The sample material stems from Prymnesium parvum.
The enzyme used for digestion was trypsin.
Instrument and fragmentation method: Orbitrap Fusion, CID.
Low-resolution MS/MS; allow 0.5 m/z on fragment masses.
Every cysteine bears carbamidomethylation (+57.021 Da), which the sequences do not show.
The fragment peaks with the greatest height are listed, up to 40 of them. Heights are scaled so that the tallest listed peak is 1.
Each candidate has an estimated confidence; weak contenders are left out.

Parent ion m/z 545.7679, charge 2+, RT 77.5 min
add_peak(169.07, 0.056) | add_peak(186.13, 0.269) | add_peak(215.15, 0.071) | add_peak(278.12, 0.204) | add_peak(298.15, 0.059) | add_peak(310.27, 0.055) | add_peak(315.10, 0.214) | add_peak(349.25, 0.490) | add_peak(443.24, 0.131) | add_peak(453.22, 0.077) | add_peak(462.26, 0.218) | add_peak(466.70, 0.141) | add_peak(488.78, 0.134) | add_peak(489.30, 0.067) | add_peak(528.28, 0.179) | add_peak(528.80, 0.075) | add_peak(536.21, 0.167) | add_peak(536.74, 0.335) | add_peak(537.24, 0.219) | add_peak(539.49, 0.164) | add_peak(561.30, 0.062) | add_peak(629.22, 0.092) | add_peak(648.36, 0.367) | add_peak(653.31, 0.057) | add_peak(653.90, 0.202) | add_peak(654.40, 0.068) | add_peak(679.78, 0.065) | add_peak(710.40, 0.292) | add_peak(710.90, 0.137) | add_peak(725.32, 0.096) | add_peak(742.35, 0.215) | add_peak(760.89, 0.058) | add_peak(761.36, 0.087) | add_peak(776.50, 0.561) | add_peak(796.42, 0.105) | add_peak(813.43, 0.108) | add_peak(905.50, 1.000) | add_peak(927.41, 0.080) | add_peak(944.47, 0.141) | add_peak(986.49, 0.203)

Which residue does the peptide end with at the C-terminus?
Lysine (K).

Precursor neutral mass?
M = (m/z − 1.00728) × 2 = 1089.521 Da.

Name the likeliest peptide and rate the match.
NAEQWLAMK, probability 99%

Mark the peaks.
b2-17 at 169.07; b2 at 186.13; y2 at 278.12; b3-17 at 298.15; b3 at 315.10; y3 at 349.25; b4 at 443.24; y7^2 at 453.22; y4 at 462.26; y8^2 at 488.78; parent-18^2 at 536.74; b5 at 629.22; y5 at 648.36; b6-17 at 725.32; b6 at 742.35; y6 at 776.50; b7-17 at 796.42; b7 at 813.43; y7 at 905.50; b8-17 at 927.41; b8 at 944.47